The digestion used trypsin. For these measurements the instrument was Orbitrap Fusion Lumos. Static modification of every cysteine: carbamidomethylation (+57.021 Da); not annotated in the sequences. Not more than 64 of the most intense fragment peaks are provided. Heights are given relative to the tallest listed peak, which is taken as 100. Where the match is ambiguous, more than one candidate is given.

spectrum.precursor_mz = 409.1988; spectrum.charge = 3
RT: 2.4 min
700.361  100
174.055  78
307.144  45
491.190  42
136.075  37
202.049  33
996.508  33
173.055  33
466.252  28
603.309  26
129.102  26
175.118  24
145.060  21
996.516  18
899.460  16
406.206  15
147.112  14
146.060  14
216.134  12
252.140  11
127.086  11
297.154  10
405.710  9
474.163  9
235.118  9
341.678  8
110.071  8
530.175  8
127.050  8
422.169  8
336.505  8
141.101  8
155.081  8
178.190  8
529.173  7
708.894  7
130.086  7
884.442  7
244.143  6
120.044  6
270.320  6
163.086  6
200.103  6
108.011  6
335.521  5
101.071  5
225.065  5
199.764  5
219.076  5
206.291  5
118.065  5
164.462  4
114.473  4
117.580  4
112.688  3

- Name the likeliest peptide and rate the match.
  {"DGGPAQPHGPHR": "99%"}

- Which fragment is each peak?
  imm. Q at 101.071 | imm. H at 110.071 | a2 at 145.060 | b2 at 173.055 | y1 at 175.118 | int PAQ at 297.154 | y7-17^2+ at 406.206 | y4 at 466.252 | y5 at 603.309 | y6 at 700.361 | y8 at 899.460 | y9 at 996.516